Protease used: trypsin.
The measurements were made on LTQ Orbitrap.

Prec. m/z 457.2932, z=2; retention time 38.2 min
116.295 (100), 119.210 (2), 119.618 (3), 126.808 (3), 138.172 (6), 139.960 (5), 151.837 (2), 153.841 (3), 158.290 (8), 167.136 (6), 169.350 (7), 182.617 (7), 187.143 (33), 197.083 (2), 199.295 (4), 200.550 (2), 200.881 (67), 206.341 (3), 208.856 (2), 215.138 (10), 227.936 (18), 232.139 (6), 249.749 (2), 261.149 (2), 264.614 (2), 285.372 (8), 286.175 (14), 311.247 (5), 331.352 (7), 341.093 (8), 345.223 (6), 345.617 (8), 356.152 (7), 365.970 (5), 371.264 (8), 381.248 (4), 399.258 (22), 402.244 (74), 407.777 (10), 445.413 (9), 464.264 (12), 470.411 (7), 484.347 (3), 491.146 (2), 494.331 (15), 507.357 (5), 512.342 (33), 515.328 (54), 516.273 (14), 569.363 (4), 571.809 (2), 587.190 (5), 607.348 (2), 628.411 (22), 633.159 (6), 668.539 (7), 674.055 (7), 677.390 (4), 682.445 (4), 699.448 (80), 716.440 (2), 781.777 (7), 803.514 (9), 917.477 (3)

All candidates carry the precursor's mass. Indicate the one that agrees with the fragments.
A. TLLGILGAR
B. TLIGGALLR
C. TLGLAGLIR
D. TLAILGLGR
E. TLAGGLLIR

Choice D (TLAILGLGR).

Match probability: 0.99
Assignments:
232.14	y2
345.22	y3
402.24	y4
515.33	y5
628.41	y6
699.45	y7
215.14	b2
286.18	b3
399.26	b4
512.34	b5
569.36	b6
682.45	b7
381.25	b4-H2O
494.33	b5-H2O
187.14	a2
371.26	a4
484.35	a5